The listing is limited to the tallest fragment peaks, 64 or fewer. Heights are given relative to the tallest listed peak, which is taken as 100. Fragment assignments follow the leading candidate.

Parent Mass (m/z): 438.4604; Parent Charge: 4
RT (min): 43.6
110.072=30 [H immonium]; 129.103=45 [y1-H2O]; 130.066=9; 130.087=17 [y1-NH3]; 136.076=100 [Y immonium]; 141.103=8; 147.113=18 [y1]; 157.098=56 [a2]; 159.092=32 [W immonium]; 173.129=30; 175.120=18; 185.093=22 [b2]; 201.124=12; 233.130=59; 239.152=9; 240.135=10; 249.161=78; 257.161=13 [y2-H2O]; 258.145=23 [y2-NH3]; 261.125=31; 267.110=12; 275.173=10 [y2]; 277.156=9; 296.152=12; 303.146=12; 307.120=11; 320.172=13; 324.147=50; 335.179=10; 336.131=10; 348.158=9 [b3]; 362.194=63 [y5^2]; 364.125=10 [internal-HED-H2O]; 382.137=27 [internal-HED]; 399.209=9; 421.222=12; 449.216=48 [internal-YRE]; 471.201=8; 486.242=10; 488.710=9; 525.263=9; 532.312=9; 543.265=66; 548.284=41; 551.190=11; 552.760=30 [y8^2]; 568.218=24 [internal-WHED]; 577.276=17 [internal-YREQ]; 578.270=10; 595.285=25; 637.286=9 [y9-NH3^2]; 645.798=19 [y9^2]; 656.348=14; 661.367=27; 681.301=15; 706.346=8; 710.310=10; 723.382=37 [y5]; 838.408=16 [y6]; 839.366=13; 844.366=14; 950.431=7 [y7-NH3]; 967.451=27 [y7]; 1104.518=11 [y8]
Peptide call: SPYIWHEDYREQK 99%
Mass error: +0.8 ppm
Explained intensity: 50%
Bonds covered: 9 of 12
Protein: Protein transport protein Sec16B (SEC16B, Q96JE7)
Protein positions: 143-155
Measured neutral mass: 1749.812 Da
Order taken from the database: S1-P2, Y9-E11

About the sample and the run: Organism: Homo sapiens. Proteins were digested with trypsin. The peptide ions were fragmented by HCD.